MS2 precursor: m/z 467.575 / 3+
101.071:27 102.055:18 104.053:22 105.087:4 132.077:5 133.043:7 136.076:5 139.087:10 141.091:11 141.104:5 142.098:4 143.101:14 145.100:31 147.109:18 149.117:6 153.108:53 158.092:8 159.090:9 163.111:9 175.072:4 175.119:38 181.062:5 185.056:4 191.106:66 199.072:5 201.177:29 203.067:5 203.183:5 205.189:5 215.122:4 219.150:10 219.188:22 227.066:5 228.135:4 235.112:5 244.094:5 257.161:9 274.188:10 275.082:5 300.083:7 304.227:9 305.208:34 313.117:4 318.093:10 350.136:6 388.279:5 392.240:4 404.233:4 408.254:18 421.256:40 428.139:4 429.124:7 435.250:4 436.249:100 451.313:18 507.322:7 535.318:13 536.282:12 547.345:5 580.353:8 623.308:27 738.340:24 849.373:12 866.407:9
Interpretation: (+304.21)-MVQDSDFVR (99%)
Modifications: an iTRAQ 8-plex tag on the N-terminus; Molecular formula: C53[13C]7H97N16[15N]O19S; Calculated monoisotopic mass: 1399.7073 Da; Explained intensity: 45%; Cleavages seen: 8 of 8; Precursor neutral mass: 1399.703 Da
Peak labels: y1 = 175.119 | y2 = 274.188 | y3 = 421.256 | y4 = 536.282 | y5 = 623.308 | y6 = 738.340 | y7 = 866.407 | b1 = 436.249 | b2 = 535.318 | y1-NH3 = 158.092 | y2-NH3 = 257.161 | y3-NH3 = 404.233 | y7-NH3 = 849.373 | a1 = 408.254 | a2 = 507.322 | int(DSD-H2O) = 300.083 | int(DSD) = 318.093 | int(SDF) = 350.136 | immonium Q = 101.071 | immonium M = 104.053

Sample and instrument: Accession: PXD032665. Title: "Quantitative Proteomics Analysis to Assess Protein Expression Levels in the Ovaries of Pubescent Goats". The origin of the sample is Capra hircus. Peptides were generated by digestion with trypsin. Acquisition instrument: Q Exactive HF.